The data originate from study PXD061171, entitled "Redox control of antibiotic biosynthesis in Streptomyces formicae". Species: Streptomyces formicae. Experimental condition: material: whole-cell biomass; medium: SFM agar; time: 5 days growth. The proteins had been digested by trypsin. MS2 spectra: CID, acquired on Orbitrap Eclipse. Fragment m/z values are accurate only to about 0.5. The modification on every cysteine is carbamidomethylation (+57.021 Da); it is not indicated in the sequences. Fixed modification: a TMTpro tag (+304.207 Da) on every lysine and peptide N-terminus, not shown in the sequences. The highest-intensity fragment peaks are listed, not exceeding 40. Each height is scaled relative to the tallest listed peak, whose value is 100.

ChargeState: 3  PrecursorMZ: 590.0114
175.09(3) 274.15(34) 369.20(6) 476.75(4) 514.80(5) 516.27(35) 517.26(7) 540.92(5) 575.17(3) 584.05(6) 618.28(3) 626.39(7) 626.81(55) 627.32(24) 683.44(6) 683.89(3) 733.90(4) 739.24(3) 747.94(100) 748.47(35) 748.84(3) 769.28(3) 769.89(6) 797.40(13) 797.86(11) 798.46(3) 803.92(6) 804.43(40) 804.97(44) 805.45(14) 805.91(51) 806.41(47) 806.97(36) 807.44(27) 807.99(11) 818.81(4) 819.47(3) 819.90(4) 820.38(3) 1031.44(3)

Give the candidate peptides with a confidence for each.
KTNQGDIEVR
Estimated confidence: 99%

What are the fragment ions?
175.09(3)[y1] 274.15(34)[y2] 369.20(6)[b1++] 476.75(4)[b3++] 514.80(5)[n/a] 516.27(35)[y4] 517.26(7)[y4 isotope] 540.92(5)[b4++] 575.17(3)[n/a] 584.05(6)[n/a] 618.28(3)[n/a] 626.39(7)[n/a] 626.81(55)[b6++] 627.32(24)[n/a] 683.44(6)[b7++] 683.89(3)[n/a] 733.90(4)[n/a] 739.24(3)[n/a] 747.94(100)[b8++] 748.47(35)[n/a] 748.84(3)[n/a] 769.28(3)[n/a] 769.89(6)[n/a] 797.40(13)[b9++] 797.86(11)[n/a] 798.46(3)[n/a] 803.92(6)[n/a] 804.43(40)[n/a] 804.97(44)[n/a] 805.45(14)[n/a] 805.91(51)[n/a] 806.41(47)[n/a] 806.97(36)[n/a] 807.44(27)[n/a] 807.99(11)[n/a] 818.81(4)[n/a] 819.47(3)[n/a] 819.90(4)[n/a] 820.38(3)[n/a] 1031.44(3)[y9]

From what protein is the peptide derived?
Peptidyl-prolyl cis-trans isomerase (KY5_4089, A0A291QC88), residues 10 to 19.